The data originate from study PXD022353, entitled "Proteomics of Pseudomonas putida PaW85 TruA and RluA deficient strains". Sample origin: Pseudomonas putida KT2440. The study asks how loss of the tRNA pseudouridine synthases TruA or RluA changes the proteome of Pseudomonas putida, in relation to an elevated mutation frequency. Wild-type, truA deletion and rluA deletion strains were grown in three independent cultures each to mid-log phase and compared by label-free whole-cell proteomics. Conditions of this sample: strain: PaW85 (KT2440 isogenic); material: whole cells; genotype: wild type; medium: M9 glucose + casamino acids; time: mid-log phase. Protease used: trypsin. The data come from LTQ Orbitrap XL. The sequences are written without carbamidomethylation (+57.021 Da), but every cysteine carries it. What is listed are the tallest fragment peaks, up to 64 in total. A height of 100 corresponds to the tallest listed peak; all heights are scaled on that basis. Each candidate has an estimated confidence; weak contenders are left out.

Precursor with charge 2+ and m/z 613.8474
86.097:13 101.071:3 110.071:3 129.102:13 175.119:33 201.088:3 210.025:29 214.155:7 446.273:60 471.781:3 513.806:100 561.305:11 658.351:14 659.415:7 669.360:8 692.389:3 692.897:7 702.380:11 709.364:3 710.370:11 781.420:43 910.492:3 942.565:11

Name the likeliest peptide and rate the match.
1) AEVRLPN[Deamidated]GTIR (prob. 99%)

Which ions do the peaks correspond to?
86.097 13 L/I immonium
101.071 3 n/a
110.071 3 n/a
129.102 13 n/a
175.119 33 y(1)
201.088 3 b(2)
210.025 29 n/a
214.155 7 n/a
446.273 60 y(4)
471.781 3 n/a
513.806 100 y(9)++
561.305 11 y(5)
658.351 14 y(6)
659.415 7 n/a
669.360 8 n/a
692.389 3 n/a
692.897 7 n/a
702.380 11 n/a
709.364 3 n/a
710.370 11 n/a
781.420 43 b(7)
910.492 3 n/a
942.565 11 n/a

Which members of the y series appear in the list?
y1, y4, y5, y6 and y9.

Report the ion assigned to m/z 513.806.
m/z 513.806 = y(9)++; the last 9 residues (VRLPNGTIR), charge 2+.

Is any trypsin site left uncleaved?
Missed sites: 1, after R4.

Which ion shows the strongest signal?
Ion: y(9)++. m/z: 513.806. Corresponds to the last 9 residues (VRLPNGTIR), charge 2+.